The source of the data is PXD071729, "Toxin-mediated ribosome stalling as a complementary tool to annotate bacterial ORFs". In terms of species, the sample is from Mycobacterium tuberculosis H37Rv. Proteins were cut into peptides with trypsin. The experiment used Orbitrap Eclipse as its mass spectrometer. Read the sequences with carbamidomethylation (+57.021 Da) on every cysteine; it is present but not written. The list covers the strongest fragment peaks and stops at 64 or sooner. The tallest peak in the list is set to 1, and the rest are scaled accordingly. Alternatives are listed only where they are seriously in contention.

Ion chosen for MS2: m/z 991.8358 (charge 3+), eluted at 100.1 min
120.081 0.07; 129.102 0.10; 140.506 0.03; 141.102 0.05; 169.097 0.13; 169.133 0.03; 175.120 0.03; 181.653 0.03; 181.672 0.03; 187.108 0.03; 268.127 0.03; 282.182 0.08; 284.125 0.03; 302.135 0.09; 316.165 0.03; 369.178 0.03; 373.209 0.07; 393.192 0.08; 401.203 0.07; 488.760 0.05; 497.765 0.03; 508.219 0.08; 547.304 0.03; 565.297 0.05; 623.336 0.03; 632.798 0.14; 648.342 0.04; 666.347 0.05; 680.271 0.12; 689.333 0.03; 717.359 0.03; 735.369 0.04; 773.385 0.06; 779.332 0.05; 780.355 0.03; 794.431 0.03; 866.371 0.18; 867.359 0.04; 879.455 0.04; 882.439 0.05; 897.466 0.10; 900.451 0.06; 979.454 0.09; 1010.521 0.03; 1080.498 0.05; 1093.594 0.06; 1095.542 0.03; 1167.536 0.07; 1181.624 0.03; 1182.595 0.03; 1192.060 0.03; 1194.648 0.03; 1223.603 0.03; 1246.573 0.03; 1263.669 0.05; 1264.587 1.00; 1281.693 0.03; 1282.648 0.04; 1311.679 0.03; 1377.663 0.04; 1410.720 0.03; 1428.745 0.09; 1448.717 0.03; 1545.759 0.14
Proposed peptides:
#1 VSDVKPPSSPVTSFPALPSTLSVGDDSMR [99%]
Mods: none
Formula: C129H209N33O45S
Calculated mass: 2972.4801 Da
Bonds covered: 20 of 28
Protein match: Uncharacterized protein Rv1836c (Rv1836c, P9WLQ9)
Organism: Mycobacterium tuberculosis
Order not shown by the fragments: V1-S2, K5-S9, S13-F14, G24-D25, S27-M28
Annotation:
Imm-F: 120.08
b2-18: 169.10
y1: 175.12
b2: 187.11
int(PAL): 282.18
b3-18: 284.13
b3: 302.14
int(FPA): 316.17
int(PPSS): 369.18
a4: 373.21
y3: 393.19
b4: 401.20
b10-18^2: 488.76
b10^2: 497.77
y4: 508.22
b11^2: 547.30
int(PPSSPV): 565.30
y12^2: 632.80
y6: 680.27
y13^2: 689.33
y15^2: 773.39
y7: 779.33
y8: 866.37
b9-18: 879.46
b9: 897.47
y9: 979.45
y10: 1080.50
b11: 1093.59
y11: 1167.54
b12: 1194.65
y12-18: 1246.57
b13-18: 1263.67
y12: 1264.59
b26-17^2: 1282.65
y13: 1377.66
b14-18: 1410.72
b14: 1428.75
y14: 1448.72
y15: 1545.76